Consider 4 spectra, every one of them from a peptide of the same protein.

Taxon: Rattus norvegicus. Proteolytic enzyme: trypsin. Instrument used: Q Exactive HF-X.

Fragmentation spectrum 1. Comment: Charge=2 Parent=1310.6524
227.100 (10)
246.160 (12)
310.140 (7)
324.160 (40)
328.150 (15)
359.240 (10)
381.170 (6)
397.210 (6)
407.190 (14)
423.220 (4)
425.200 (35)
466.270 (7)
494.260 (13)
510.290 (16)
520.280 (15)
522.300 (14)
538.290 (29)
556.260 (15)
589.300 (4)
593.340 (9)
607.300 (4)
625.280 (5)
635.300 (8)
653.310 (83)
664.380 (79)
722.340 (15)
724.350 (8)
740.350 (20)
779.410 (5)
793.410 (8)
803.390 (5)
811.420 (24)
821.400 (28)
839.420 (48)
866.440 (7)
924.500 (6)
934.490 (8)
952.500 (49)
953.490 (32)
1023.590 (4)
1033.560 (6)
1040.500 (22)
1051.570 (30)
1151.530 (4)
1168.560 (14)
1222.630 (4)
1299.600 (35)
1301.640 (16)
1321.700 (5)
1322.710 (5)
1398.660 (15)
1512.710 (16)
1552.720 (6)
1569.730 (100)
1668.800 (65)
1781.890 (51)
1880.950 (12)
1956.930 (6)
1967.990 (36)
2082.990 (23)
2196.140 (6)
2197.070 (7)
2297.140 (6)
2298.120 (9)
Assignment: PPETIDSVIVGNVMQSSSDAAYLAR, 0.99
Ion assignments: 246.160 [y2], 310.140 [internal-PET-H2O], 324.160 [b3], 328.150 [internal-PET], 359.240 [y3], 397.210 [a4], 407.190 [b4-H2O], 425.200 [b4], 510.290 [a5], 520.280 [b5-H2O], 522.300 [y4], 538.290 [b5], 556.260 [internal-PETID], 593.340 [y5], 635.300 [b6-H2O], 653.310 [b6], 664.380 [y6], 722.340 [b7-H2O], 740.350 [b7], 779.410 [y7], 811.420 [a8], 821.400 [b8-H2O], 839.420 [b8], 866.440 [y8], 924.500 [a9], 934.490 [b9-H2O], 952.500 [b9], 1033.560 [b10-H2O], 1040.500 [y10], 1051.570 [b10], 1151.530 [y11-NH3], 1168.560 [y11], 1222.630 [b12], 1299.600 [y12], 1301.640 [prec-H2O(2+)], 1321.700 [b13], 1322.710 [b13 M+1], 1398.660 [y13], 1512.710 [y14], 1552.720 [y15-NH3], 1569.730 [y15], 1668.800 [y16], 1781.890 [y17], 1880.950 [y18], 1956.930 [b19], 1967.990 [y19], 2082.990 [y20], 2297.140 [y22]

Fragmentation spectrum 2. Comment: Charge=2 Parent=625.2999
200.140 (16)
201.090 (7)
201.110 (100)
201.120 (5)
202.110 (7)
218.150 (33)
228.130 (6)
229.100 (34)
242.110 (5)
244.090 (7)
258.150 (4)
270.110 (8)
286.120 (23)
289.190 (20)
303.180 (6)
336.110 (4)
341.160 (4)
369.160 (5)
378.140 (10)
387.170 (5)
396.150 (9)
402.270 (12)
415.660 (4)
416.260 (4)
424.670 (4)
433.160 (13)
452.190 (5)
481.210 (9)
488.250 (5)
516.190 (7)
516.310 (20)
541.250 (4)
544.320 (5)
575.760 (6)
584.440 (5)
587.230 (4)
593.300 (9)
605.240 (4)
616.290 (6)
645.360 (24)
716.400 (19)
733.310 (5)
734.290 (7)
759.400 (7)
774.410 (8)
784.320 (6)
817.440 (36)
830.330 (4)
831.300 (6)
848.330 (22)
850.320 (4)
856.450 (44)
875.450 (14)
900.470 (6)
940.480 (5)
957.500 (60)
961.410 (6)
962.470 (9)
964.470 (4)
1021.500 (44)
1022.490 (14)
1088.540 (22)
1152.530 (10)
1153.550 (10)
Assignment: PMGM[Oxidation]TAENLAAK, 0.99
Ion assignments: 200.140 [y2-H2O], 201.120 [y2-NH3], 218.150 [y2], 229.100 [b2], 244.090 [internal-EN], 286.120 [b3], 289.190 [y3], 369.160 [b4-CH4SO], 402.270 [y4], 433.160 [b4], 516.190 [b5-H2O], 516.310 [y5], 587.230 [b6-H2O], 593.300 [prec-CH4SO(2+)], 605.240 [b6], 616.290 [prec-H2O(2+)], 645.360 [y6], 716.400 [y7], 734.290 [b7], 817.440 [y8], 830.330 [b8-H2O], 831.300 [b8-NH3], 848.330 [b8], 957.500 [y10-CH4SO], 961.410 [b9], 964.470 [y9], 1021.500 [y10], 1088.540 [y11-CH4SO], 1152.530 [y11]

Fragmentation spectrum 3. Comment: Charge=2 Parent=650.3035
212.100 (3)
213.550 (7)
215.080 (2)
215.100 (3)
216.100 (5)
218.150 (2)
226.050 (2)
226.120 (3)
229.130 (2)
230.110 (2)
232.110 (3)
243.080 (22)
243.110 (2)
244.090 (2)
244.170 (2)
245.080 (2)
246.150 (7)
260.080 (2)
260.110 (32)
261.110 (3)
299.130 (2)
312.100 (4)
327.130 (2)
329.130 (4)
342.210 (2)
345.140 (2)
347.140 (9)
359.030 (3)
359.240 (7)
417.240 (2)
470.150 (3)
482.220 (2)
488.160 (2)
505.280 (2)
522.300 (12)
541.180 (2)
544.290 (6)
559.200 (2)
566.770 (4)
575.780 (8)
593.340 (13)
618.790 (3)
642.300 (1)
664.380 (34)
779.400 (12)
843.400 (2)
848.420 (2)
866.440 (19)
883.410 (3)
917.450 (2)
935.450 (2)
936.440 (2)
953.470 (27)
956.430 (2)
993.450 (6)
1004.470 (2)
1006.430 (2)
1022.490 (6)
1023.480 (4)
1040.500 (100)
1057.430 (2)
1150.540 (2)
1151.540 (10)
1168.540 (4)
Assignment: MQSSSDAAYLAR, 0.99
Ion assignments: 216.100 [internal-QS], 229.130 [y2-NH3], 232.110 [a2], 243.080 [b2-NH3], 260.110 [b2], 329.130 [b3-H2O], 342.210 [y3-NH3], 345.140 [internal-SDAA], 347.140 [b3], 359.240 [y3], 505.280 [y4-NH3], 522.300 [y4], 575.780 [y11-H2O(2+)], 593.340 [y5], 664.380 [y6], 779.400 [y7], 848.420 [y8-H2O], 866.440 [y8], 935.450 [y9-H2O], 936.440 [y9-NH3], 953.470 [y9], 1022.490 [y10-H2O], 1023.480 [y10-NH3], 1040.500 [y10], 1150.540 [y11-H2O], 1151.540 [y11-NH3], 1168.540 [y11]

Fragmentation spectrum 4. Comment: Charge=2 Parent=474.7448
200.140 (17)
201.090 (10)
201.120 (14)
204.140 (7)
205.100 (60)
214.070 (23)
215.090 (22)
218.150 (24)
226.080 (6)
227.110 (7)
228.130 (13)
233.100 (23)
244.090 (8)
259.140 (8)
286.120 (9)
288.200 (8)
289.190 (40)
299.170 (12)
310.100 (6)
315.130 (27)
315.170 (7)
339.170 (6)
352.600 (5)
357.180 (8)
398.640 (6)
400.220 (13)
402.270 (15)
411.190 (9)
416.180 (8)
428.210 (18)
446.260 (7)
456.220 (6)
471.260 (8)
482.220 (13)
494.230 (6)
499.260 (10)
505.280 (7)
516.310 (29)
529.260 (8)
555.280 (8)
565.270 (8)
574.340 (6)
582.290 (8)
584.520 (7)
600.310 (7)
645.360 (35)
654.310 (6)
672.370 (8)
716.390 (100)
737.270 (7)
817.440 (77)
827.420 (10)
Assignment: MTAENLAAK, 0.99
Ion assignments: 200.140 [y2-H2O], 201.120 [y2-NH3], 205.100 [a2], 218.150 [y2], 233.100 [b2], 286.120 [b3-H2O], 289.190 [y3], 299.170 [internal-NLA], 315.130 [internal-AEN], 400.220 [y8-H2O(2+)], 402.270 [y4], 416.180 [internal-TAEN], 516.310 [y5], 645.360 [y6], 716.390 [y7], 817.440 [y8]

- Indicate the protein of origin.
  3-ketoacyl-CoA thiolase, mitochondrial (Acaa2, P13437).

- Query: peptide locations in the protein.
  PPETIDSVIVGNVMQSSSDAAYLAR (47-71), MQSSSDAAYLAR (60-71), PMGMTAENLAAK (160-171), MTAENLAAK (163-171).

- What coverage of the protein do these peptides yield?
  Of 397 residues, they cover 37 (9%).